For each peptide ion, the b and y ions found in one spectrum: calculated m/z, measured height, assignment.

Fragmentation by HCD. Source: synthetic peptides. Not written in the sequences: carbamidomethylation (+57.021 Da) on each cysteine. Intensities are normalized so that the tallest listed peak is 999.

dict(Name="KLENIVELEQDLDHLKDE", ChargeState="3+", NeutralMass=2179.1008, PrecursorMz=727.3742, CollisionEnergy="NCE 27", ions=[(148.060, 333, "y1"), (242.186, 166, "b2"), (263.087, 500, "y2"), (321.166, 333, "y5²⁺"), (391.182, 500, "y3"), (413.737, 166, "b7²⁺"), (435.222, 333, "y7²⁺"), (504.266, 333, "y4"), (556.765, 333, "y9²⁺"), (598.356, 666, "b5"), (641.325, 333, "y5"), (677.828, 333, "y11²⁺"), (697.424, 500, "b6"), (742.349, 333, "y12²⁺"), (756.352, 500, "y6"), (791.883, 500, "y13²⁺"), (826.467, 999, "b7"), (838.928, 333, "b14²⁺"), (869.436, 166, "y7"), (895.470, 333, "b15²⁺"), (905.447, 166, "y15²⁺"), (939.551, 500, "b8"), (959.518, 333, "b16²⁺"), (969.968, 500, "y16²⁺"), (984.463, 500, "y8"), (1026.510, 500, "y17²⁺"), (1068.594, 333, "b9"), (1112.522, 166, "y9")])

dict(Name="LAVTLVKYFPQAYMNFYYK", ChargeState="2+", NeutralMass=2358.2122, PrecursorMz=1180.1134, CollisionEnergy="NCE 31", ions=[(147.113, 210, "y1"), (185.128, 410, "b2"), (284.197, 320, "b3"), (310.176, 500, "y2"), (385.245, 909, "b4"), (473.239, 390, "y3"), (498.329, 999, "b5"), (597.397, 490, "b6"), (620.308, 200, "y4"), (666.390, 130, "b12²⁺"), (725.492, 100, "b7"), (734.351, 280, "y5"), (865.391, 250, "y6"), (881.919, 130, "y13²⁺"), (888.555, 579, "b8"), (1028.455, 200, "y7"), (1035.624, 539, "b9"), (1099.492, 280, "y8"), (1324.603, 899, "y10"), (1471.672, 310, "y11"), (1634.735, 350, "y12"), (1762.830, 190, "y13"), (1861.898, 80, "y14")])

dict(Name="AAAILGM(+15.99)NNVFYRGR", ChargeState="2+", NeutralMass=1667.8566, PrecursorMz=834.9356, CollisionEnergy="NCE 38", ions=[(143.081, 350, "b2"), (175.119, 120, "y1"), (214.119, 999, "b3"), (232.140, 140, "y2"), (327.203, 310, "b4"), (388.242, 30, "y3"), (440.287, 30, "b5"), (456.246, 20, "y7²⁺"), (497.308, 10, "b6"), (513.267, 90, "y8²⁺"), (551.305, 30, "y4"), (615.296, 20, "y10²⁺"), (698.373, 50, "y5"), (797.442, 30, "y6"), (911.485, 20, "y7"), (1025.528, 30, "y8"), (1342.668, 10, "y11")])

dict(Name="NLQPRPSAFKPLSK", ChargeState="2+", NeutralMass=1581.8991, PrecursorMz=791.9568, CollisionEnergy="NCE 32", ions=[(147.113, 50, "y1"), (228.134, 140, "b2"), (234.145, 460, "y2"), (347.229, 70, "y3"), (356.193, 130, "b3"), (444.282, 999, "y4"), (572.377, 50, "y5"), (609.347, 80, "b5"), (614.364, 50, "y11²⁺"), (618.846, 240, "b11²⁺"), (675.388, 50, "b12²⁺"), (678.393, 30, "y12²⁺"), (718.904, 40, "b13²⁺"), (734.935, 10, "y13²⁺"), (793.432, 10, "b7"), (864.469, 70, "b8"), (974.567, 40, "y9"), (1011.537, 230, "b9"), (1139.632, 999, "b10"), (1227.721, 130, "y11"), (1349.769, 70, "b12"), (1355.779, 20, "y12")])

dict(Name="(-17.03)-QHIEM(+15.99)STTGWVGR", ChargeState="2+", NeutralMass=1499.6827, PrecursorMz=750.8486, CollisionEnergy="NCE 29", ions=[(175.119, 50, "y1"), (232.140, 250, "y2"), (249.098, 999, "b2"), (331.209, 180, "y3"), (362.182, 420, "b3"), (491.225, 340, "b4"), (517.288, 70, "y4"), (574.310, 160, "y5"), (626.803, 10, "y11²⁺"), (638.260, 190, "b5"), (675.357, 170, "y6"), (695.333, 10, "y12²⁺"), (725.292, 50, "b6"), (776.405, 150, "y7"), (863.437, 380, "y8"), (927.388, 10, "b8"), (984.409, 20, "b9"), (1010.472, 220, "y9"), (1139.515, 310, "y10"), (1170.488, 40, "b10"), (1252.599, 110, "y11"), (1269.557, 40, "b11")])

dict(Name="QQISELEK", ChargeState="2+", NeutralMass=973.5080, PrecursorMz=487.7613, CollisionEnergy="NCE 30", ions=[(147.113, 300, "y1"), (257.124, 80, "b2"), (276.155, 220, "y2"), (359.703, 30, "y6²⁺"), (389.239, 220, "y3"), (518.282, 130, "y4"), (605.314, 999, "y5"), (718.398, 579, "y6"), (828.410, 30, "b7"), (846.457, 30, "y7")])